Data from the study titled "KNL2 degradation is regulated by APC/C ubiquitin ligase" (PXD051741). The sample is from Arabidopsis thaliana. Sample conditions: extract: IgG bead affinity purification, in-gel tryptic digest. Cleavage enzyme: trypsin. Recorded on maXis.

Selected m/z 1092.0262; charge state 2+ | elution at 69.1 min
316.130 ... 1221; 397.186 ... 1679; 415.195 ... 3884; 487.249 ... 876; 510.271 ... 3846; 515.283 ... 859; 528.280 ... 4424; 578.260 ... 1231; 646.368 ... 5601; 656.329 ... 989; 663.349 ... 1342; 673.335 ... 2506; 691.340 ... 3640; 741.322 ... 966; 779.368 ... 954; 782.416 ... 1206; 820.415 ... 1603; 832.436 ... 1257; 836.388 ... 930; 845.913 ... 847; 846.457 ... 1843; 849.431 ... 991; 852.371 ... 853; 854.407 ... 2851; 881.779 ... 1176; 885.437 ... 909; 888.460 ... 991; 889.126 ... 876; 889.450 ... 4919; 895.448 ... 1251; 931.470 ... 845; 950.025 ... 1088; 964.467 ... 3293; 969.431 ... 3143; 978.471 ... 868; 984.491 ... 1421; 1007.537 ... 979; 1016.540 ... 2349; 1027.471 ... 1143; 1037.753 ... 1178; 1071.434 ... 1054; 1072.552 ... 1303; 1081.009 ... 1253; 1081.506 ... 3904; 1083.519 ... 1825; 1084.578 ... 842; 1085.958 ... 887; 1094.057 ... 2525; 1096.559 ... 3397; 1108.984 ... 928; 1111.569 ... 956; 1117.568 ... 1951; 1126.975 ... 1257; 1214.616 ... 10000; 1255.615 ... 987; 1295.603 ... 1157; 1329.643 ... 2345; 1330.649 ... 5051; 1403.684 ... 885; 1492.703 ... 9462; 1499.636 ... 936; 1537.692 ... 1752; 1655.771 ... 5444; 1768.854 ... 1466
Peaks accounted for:
y5	646.368
y7 +GE	832.436
y8 +G	889.450
y10 +DI	1117.568
y11 +P	1214.616
y12 +D	1329.643
y13 +Y	1492.703
y14 +Y	1655.771
y15 +L	1768.854
b2 +EW	316.130
b3 +V	415.195
b4 +L	528.280
b5 +Y	691.340
b6 +Y	854.407
b7 +D	969.431
b13	1537.692
y12-18^2	656.329
b3-18	397.186
b4-18	510.271
b5-18	673.335
b6-18	836.388
a5	663.349
p-17^2	1083.519
Potential peptides:
* EWVLYYDPDIGGEPLNFR [99%]
Modifications: none | Share of listed intensity explained: 57% | Backbone bonds with an ion: 10 of 17 | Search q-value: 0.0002 | Stretches of unproven order: E1-W2, D9-I10, G12-E13, P14-R18